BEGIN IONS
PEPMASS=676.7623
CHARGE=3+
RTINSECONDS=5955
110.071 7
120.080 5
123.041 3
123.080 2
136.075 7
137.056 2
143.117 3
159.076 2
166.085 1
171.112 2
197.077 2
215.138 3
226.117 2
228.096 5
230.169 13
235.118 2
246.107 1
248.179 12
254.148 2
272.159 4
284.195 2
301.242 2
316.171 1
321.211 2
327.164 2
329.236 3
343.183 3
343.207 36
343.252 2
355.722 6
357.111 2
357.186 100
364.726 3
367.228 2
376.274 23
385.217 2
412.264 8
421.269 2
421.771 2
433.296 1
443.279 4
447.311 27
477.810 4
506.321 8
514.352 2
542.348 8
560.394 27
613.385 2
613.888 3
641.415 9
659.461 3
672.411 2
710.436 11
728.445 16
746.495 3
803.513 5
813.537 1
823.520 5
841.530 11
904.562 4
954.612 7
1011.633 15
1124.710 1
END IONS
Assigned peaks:
y1	376.274
y2	447.311
y3	560.394
y4	659.461
y5	746.495
y6	803.513
y7	904.562
b1	329.236
b2	443.279
b3	542.348
b4	641.415
b5	728.445
b6	841.530
b7	954.612
b8	1011.633
b9	1124.710
b5-18	710.436
b6-18	823.520
a1	301.242
a3	514.352
a6	813.537
int. LG-28	143.117
int. TG	159.076
int. LG	171.112
int. IT	215.138
int. TGS-18	228.096
int. TGS	246.107
int. GIT-18	254.148
int. GIT	272.159
int. ILG	284.195
tag ion	230.169
Peptide call: (tmt)-VNVVSILGITGSVLAK(tmt)
Match probability: 99%
Molecular formula: C87[13C]8H168N20[15N]2O25
Intensity explained: 49%
Cleavages seen: 15 of 15
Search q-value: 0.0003
Observed mass: 2027.265 Da
Residues whose order the peaks leave open: none

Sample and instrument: The sample was taken from Mus musculus. Sample conditions: material: CD4+ T cell blasts; extract: streptavidin affinity purification; mixed: p110δ-AviTag vs control pull-down, unstimulated vs TCR-stimulated. Digestion was done with trypsin. Which instrument and fragmentation? Q Exactive Plus and HCD.